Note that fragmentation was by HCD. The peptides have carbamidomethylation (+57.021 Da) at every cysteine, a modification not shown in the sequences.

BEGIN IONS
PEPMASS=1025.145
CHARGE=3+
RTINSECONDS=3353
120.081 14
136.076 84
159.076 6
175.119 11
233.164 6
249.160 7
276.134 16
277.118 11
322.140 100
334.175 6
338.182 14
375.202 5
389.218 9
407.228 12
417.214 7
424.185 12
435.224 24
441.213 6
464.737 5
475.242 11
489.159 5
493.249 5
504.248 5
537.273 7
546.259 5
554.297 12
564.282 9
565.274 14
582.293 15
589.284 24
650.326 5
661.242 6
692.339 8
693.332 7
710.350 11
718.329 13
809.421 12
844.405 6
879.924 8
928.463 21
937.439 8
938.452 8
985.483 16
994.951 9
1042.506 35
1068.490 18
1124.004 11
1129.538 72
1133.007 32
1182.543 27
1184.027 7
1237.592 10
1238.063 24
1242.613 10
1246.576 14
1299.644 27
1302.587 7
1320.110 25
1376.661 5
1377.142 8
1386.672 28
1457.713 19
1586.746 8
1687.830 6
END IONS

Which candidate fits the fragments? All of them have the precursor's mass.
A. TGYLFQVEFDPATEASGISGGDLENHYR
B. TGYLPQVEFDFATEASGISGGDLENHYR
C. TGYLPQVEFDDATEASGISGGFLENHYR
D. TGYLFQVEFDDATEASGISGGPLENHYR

D - TGYLFQVEFDDATEASGISGGPLENHYR. The b and y ion matches total 20 for A, 10 for B, 10 for C and 35 for D.

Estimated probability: 99%
Annotation: 120.081 is F immonium | 136.076 is Y immonium | 159.076 is b2+ | 175.119 is y1+ | 276.134 is int FQ | 277.118 is int EF | 322.140 is b3+ | 334.175 is int GYL | 338.182 is y2+ | 375.202 is int FQV | 389.218 is int LFQ | 407.228 is a4+ | 417.214 is b4-H2O+ | 435.224 is b4+ | 464.737 is y7++ | 475.242 is y3+ | 493.249 is y8++ | 504.248 is int FQVE | 554.297 is a5+ | 564.282 is b5-H2O+ | 565.274 is y10++ | 582.293 is b5+ | 589.284 is y4+ | 650.326 is y12++ | 692.339 is b6-H2O+ | 693.332 is b6-NH3+ | 710.350 is b6+ | 718.329 is y5+ | 809.421 is b7+ | 844.405 is y16++ | 879.924 is y17++ | 928.463 is y7+ | 937.439 is y18++ | 938.452 is b8+ | 985.483 is y8+ | 994.951 is y19++ | 1042.506 is y9+ | 1068.490 is y20++ | 1124.004 is y21-H2O++ | 1129.538 is y10+ | 1133.007 is y21++ | 1182.543 is y22++ | 1238.063 is y23-NH3++ | 1242.613 is y11+ | 1246.576 is y23++ | 1299.644 is y12+ | 1320.110 is y24++ | 1376.661 is y25++ | 1386.672 is y13+ | 1457.713 is y14+ | 1586.746 is y15+